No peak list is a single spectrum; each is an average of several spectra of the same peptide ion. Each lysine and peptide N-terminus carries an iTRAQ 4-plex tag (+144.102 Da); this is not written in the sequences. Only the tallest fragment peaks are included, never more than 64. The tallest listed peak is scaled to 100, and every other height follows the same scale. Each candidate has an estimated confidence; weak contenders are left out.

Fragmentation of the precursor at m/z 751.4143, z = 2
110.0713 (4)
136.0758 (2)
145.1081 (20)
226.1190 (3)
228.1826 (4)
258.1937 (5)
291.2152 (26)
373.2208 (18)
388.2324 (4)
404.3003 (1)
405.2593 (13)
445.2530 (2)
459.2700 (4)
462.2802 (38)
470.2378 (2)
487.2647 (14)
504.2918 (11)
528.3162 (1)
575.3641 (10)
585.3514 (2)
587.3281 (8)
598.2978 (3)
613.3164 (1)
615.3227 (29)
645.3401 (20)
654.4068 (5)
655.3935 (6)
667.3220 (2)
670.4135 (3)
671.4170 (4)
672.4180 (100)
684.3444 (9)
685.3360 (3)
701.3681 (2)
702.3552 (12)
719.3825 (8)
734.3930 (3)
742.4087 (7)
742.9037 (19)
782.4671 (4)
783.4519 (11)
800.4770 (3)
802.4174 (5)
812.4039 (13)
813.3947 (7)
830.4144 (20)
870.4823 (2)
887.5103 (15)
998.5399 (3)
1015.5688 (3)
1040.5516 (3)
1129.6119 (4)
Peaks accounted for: y5 at 672.4180, y3 at 462.2802, b4 at 615.3227, y1 at 291.2152, b6 at 830.4144, cleaved tag at 145.1081, precursor-NH3^2 at 742.9037, b2 at 373.2208, y7 at 887.5103, b3 at 487.2647, y2 at 405.2593, b6-H2O at 812.4039, b5 at 702.3552, y6-NH3 at 783.4519, y4 at 575.3641, b5-H2O at 684.3444, a4 at 587.3281, precursor-H2O^2 at 742.4087, b6-NH3 at 813.3947, y5-NH3 at 655.3935, b1 at 258.1937, a6 at 802.4174, y2-NH3 at 388.2324, y9 at 1129.6119, a3 at 459.2700, y8-NH3 at 998.5399, b5-H2O 13C at 685.3360, b4-NH3 at 598.2978, y6 at 800.4770, y8 at 1015.5688, int(QP) at 226.1190, b8 at 1040.5516, b3-NH3 at 470.2378, y7-NH3 at 870.4823, y3-NH3 at 445.2530
Ranking: {"IDNQSQPLGNK": "99%"}
Modifications: only the fixed ones
Matched intensity: 85%
Residues whose order the peaks leave open: none

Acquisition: Material from Plasmodium falciparum was analysed. Peptide fragmentation: HCD.